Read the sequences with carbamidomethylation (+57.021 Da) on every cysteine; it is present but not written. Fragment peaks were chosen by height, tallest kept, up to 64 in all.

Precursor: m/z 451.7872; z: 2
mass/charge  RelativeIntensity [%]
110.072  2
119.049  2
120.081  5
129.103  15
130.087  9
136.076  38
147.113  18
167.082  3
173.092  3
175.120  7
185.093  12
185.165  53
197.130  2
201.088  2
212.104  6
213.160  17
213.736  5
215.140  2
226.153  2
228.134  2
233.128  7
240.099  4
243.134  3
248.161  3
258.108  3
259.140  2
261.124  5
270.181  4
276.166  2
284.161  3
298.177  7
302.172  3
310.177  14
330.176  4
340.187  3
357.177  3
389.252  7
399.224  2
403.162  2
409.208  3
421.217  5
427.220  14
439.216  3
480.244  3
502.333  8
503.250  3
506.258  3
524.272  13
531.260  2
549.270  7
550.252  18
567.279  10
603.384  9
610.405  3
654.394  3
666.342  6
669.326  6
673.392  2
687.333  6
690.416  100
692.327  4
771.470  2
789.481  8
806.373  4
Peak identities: y1 = 175.120; y2 = 276.166; y3 = 389.252; y4 = 502.333; y5 = 603.384; y6 = 690.416; y7 = 789.481; b2 = 213.160; y2-NH3 = 259.140; y6-NH3 = 673.392; y7-H2O = 771.470; a2 = 185.165; TL-H2O internal = 197.130; TL internal = 215.140; STL-H2O internal = 284.161; STL internal = 302.172
Rank 1: LVSTLITR
Estimated confidence: 90%
Also possible: none
PTMs: none
Molecular formula: C40H75N11O12
Calculated mass: 901.5597 Da
Precursor error: +0.2 ppm

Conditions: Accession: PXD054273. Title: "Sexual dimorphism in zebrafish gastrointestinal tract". Taxonomy: Danio rerio. Recorded for this sample: material: gastrointestinal tract. The proteins had been digested by trypsin. Note that the data were acquired on Q Exactive HF with HCD fragmentation.